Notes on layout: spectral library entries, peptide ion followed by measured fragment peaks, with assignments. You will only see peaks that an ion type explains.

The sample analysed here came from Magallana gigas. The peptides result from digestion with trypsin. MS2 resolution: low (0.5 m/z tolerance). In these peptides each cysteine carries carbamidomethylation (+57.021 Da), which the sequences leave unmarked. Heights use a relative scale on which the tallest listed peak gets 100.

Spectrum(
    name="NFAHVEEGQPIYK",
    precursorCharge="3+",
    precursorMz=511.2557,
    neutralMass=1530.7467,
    masses=[234.17, 260.86, 262.15, 442.84, 520.34, 521.32, 627.10, 636.05, 705.49, 706.63, 709.65],
    heights=[12, 5, 7, 4, 19, 5, 12, 100, 3, 2, 10],
    ion=["a2+", "y4++", "b2+", "b8++", "y4+", "y4+ 13C", "y11-H2O++", "y11++", "y6+", "y6+ 13C", "y12++"]
)
Conf.: 99%